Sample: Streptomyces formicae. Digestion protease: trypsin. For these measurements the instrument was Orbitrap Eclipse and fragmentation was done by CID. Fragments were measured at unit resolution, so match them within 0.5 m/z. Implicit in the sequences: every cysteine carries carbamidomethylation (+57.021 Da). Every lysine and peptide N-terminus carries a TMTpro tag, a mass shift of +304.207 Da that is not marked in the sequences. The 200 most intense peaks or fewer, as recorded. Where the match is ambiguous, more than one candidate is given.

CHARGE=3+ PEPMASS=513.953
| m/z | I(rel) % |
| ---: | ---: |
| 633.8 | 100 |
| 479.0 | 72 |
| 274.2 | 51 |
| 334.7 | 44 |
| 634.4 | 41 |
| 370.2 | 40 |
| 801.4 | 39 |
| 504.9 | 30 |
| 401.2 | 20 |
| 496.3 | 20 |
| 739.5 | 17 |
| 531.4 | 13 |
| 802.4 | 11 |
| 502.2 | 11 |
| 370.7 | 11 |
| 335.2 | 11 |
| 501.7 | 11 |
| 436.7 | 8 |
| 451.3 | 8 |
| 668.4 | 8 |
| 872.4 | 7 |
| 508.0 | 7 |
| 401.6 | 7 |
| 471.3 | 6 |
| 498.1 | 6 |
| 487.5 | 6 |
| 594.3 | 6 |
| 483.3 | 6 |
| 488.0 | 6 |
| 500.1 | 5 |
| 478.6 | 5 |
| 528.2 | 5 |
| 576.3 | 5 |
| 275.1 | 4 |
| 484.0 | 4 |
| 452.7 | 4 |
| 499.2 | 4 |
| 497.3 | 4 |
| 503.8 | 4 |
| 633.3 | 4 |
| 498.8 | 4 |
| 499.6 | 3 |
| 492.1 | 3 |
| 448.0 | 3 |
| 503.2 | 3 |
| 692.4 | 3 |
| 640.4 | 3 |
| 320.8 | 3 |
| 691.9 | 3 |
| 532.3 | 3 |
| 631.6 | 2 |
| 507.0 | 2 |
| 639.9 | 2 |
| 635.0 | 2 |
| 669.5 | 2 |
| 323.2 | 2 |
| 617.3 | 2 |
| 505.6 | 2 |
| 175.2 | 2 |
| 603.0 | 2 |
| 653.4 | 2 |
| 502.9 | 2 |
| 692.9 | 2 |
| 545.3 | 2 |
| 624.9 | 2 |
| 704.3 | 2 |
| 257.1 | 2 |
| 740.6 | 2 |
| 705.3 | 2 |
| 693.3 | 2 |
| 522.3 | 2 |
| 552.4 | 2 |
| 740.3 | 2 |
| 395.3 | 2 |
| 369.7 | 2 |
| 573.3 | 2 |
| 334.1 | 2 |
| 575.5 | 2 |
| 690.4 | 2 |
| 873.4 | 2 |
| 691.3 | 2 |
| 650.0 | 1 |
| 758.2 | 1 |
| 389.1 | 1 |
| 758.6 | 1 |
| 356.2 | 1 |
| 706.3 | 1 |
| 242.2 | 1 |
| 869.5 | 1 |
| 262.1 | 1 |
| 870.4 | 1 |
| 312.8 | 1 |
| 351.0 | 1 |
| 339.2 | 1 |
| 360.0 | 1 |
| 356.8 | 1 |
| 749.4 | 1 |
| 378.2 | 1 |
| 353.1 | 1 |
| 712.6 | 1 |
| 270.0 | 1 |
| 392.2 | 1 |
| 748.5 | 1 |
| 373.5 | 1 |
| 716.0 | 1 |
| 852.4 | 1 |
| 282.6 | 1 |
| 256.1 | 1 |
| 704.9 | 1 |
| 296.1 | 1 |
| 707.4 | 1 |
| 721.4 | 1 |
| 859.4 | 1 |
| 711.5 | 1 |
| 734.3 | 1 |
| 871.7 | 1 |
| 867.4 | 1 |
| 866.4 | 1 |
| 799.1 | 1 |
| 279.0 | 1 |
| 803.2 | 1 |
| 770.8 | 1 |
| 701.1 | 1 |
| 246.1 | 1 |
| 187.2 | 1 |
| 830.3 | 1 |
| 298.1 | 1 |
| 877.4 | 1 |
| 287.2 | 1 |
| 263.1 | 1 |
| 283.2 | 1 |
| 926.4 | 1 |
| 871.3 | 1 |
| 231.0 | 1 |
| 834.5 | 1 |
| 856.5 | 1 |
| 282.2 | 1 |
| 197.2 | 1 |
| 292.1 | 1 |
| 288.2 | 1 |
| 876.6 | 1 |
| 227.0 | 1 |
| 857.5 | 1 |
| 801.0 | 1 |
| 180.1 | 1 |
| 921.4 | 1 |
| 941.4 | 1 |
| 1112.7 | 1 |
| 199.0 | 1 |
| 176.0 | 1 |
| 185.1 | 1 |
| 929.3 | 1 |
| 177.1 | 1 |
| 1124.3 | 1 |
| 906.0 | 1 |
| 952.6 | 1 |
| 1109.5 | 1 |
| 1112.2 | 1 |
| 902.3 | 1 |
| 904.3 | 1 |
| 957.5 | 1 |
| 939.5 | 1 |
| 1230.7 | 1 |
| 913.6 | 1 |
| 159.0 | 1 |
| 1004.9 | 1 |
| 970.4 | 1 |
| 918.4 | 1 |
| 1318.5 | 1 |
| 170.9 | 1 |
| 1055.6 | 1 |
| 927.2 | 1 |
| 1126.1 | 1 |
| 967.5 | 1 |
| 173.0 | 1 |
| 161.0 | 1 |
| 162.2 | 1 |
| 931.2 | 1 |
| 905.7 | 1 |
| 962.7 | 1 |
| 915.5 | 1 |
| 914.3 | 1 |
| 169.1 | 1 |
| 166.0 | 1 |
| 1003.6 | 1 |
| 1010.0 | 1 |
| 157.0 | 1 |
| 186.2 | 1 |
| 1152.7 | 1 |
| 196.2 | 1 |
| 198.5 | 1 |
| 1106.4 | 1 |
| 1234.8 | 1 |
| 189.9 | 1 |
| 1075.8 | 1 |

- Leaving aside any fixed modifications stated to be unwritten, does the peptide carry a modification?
  No, none to report.

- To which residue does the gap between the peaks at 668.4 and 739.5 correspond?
  The match is alanine (A): gap 71.1, residue mass 71.0.

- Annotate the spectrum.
  175.2 -> y1 +R; 274.2 -> y2 +V; 801.4 -> y7; 401.2 -> y7^2; 872.4 -> y8 +A; 436.7 -> y8^2; 504.9 -> y9^2 +H; 531.4 -> b2 +LL; 668.4 -> b3 +H; 334.7 -> b3^2; 739.5 -> b4 +A; 370.2 -> b4^2; 483.3 -> b6^2 +PE; 576.3 -> b8^2 +AD; 633.8 -> b9^2 +D; 496.3 -> y9-H2O^2; 640.4 -> a3; 532.3 -> b2 13C; 669.5 -> b3 13C; 802.4 -> y7 13C; 873.4 -> y8 13C

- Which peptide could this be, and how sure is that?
  LLHAPEADDVR (firm)